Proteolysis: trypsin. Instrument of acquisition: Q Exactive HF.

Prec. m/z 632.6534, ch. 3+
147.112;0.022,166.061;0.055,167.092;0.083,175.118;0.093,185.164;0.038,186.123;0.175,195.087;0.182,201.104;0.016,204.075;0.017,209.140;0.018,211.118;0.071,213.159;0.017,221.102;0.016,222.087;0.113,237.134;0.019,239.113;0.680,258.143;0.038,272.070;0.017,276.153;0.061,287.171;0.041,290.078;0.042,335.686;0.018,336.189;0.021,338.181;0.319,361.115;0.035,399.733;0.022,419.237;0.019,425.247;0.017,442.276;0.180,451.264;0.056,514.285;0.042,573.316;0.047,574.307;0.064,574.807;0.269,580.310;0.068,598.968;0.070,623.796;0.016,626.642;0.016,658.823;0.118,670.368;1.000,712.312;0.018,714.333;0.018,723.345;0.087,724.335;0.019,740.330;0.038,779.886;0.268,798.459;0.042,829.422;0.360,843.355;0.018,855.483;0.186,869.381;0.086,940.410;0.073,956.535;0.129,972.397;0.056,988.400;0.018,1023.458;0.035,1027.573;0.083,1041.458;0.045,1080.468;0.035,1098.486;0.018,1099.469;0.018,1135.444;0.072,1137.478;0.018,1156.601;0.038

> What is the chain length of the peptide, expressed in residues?
17 residues long.

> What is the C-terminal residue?
R, that is, arginine.

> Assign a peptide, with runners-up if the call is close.
THVLEC[Carbamidomethyl]EATGKPMPVAR [99%]

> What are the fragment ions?
- y1, 175.118
- y4, 442.276
- y5, 573.316
- y6, 670.368
- y6^2, 335.686
- y7, 798.459
- y7^2, 399.733
- y8, 855.483
- y9, 956.535
- y10, 1027.573
- y10^2, 514.285
- y11, 1156.601
- y12^2, 658.823
- y13^2, 723.345
- y14^2, 779.886
- y15^2, 829.422
- y16^3, 598.968
- b2, 239.113
- b3, 338.181
- b4, 451.264
- b5, 580.310
- b6, 740.330
- b7, 869.381
- b8, 940.410
- b9, 1041.458
- b10, 1098.486
- y4-NH3, 425.247
- y13-H2O^2, 714.333
- b2-H2O, 221.102
- b9-H2O, 1023.458
- b10-H2O, 1080.468
- a2, 211.118
- prec-H2O^3, 626.642
- int VL-CO, 185.164
- int GK, 186.123
- int HV-CO, 209.140
- int VL, 213.159
- int HV, 237.134
- int EC[Carbamidomethyl]-H2O, 272.070
- int TGK, 287.171
- int EC[Carbamidomethyl], 290.078
- int C[Carbamidomethyl]EA, 361.115